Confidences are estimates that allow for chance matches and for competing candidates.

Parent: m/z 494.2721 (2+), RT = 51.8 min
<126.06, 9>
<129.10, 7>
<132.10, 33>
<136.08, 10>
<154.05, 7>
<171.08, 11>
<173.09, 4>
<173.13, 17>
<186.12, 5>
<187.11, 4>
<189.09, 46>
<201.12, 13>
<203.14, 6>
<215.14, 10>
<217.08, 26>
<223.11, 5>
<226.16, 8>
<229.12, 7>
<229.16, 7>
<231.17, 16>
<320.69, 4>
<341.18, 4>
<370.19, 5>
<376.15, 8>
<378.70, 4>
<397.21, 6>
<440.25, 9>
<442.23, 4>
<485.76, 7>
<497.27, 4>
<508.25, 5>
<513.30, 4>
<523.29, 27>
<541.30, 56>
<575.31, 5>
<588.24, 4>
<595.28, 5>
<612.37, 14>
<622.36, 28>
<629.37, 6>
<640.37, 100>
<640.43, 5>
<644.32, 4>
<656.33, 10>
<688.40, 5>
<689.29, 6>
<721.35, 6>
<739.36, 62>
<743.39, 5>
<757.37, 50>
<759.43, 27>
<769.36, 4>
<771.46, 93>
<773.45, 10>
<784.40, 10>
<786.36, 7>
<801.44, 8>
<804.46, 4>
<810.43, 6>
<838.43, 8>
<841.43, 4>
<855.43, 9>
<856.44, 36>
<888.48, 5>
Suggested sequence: SEPKDVTVL - fairly high, 95%
Mods: none; Monoisotopic mass: 986.5284 Da; Precursor error: +1.2 ppm; Share of listed intensity explained: 64%; Cleavages seen: 5 of 8; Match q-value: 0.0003; From protein: Zinc finger protein 638 (ZNF638, Q14966); Taxon: Homo sapiens; Residues the ladder does not order: S1-E2, P3-K4, D5-V6
Peak labels:
y1	132.10
internal-VT-CO	173.13
a2	189.09
internal-VT	201.12
b2	217.08
internal-PK	226.16
y2	231.17
internal-PKD	341.18
b7-H2O²⁺	370.19
internal-PKDV	440.25
b4	442.23
prec-NH3²⁺	485.76
internal-PKDVT	541.30
internal-PKDVTV	640.37
b6	656.33
b7-H2O	739.36
b7	757.37
y7	771.46
b8-H2O	838.43
b8	856.44

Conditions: The biological material was derived from Homo sapiens. Sample details: material: primary tumor tissue (colon); clinical group: colorectal adenocarcinoma; extract: HLA class I peptides (W6/32 immunoprecipitation). Which protease was used? None; the peptides were measured undigested. Source instrument: Orbitrap Ascend.